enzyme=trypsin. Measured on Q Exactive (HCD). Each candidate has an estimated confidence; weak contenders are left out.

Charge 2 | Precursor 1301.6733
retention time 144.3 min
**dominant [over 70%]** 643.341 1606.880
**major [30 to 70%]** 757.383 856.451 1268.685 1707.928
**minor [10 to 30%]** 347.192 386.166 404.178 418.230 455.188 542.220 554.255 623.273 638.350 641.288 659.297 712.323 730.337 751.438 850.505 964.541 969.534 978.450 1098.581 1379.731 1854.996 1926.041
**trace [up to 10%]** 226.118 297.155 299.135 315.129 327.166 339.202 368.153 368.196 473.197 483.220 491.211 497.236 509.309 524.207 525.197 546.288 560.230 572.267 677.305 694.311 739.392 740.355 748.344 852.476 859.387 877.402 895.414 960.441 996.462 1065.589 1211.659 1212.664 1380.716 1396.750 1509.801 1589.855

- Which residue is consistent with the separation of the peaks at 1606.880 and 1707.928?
  Peak-to-peak difference 101.048; matches threonine (T), residue mass 101.048.

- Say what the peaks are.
  y(15) 1606.880, y(6) 643.341, y(7) 757.383, y(16) 1707.928, y(12) 1268.685, y(8) 856.451, y(18) 1926.041, y(17) 1854.996, y(9) 969.534, y(10) 1098.581, internal PLQGLE 638.350, b(8)-H2O 659.297, b(11)-H2O 978.450, y(4) 418.230, b(9)-H2O 730.337, b(5)-H2O 386.166, b(5) 404.178, y(3) 347.192, b(10)-H2O 877.402, b(6)-H2O 473.197, internal PLQ 339.202, y(15)-NH3 1589.855, b(9) 748.344, y(13) 1396.750, b(7)-H2O 560.230, internal PQA 297.155, b(8) 677.305, b(11) 996.462, y(7)-NH3 740.355, internal PQAAE 497.236, internal PLQGL 509.309, b(6) 491.211, y(11) iso1 1212.664, internal PQAA 368.196, internal PQ 226.118, b(10) 895.414, y(5) 546.288, y(11) 1211.659, b(4)-H2O 315.129

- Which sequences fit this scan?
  {"SSGTASSVAFTPLQGLEIVNPQAAEK": "99%"}

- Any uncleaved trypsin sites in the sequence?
  Zero missed sites.

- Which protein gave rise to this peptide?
  U4/U6 small nuclear ribonucleoprotein Prp31 (PRPF31, Q8WWY3), residues 445 to 470.